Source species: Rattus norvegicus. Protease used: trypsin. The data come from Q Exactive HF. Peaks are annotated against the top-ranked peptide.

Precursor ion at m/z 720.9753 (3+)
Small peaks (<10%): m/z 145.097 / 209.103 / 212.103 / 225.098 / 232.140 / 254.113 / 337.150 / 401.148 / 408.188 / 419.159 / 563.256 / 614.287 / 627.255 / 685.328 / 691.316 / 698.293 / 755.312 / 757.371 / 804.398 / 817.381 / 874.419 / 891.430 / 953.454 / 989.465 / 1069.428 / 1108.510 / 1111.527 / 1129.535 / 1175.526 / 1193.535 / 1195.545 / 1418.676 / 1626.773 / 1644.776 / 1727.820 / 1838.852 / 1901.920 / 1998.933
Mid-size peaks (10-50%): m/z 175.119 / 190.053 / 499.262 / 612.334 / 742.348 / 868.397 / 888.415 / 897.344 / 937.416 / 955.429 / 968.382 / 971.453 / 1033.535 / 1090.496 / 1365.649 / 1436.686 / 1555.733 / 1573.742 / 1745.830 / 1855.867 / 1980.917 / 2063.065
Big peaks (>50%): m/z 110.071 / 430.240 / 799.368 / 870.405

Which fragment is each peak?
y1 +R 175.119
y2 +G 232.140
y4 +PT 430.240
y9 897.344
y10 +A 968.382
y11 +T 1069.428
b1 +(+42.01)-M(+15.99) 190.053
b3 +QT 419.159
b5 +AH 627.255
b6 +A 698.293
b7 +G 755.312
b8 +L 868.397
b9 +S 955.429
b11 +HT 1193.535
y5-H3PO4 499.262
y6-H3PO4 614.287
y7-H3PO4 685.328
y8-H3PO4 742.348
y9-H3PO4 799.368
y10-H3PO4 870.405
y11-H3PO4 971.453
y12-H3PO4 1108.510
y13-H3PO4 1195.545
y15-H3PO4 1365.649
y16-H3PO4 1436.686
y17-H3PO4 1573.742
y18-H3PO4 1644.776
y19-H3PO4 1745.830
b2-CH4SO 254.113
b3-H2O 401.148
b5-CH4SO 563.256
b7-CH4SO 691.316
b8-CH4SO 804.398
b9-CH4SO 891.430
b9-H2O 937.416
b11-CH4SO 1129.535
b11-H2O 1175.526
internal-AH 209.103
internal-SH 225.098
H immonium 110.071

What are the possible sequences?
(+42.01)-M(+15.99)QTAHAGLSHTAGGADS(+79.97)PTGR (firm, 99%)

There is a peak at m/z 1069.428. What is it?
m/z 1069.428 corresponds to y11, i.e. the last 11 residues (TAGGADSPTGR), charge 1+.

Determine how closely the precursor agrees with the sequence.
The calculated m/z is 720.9758, so the error is -0.7 ppm.

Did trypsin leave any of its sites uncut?
None present.

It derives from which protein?
L antigen family member 3 (Lage3, A6KRQ5), residues 1 to 21.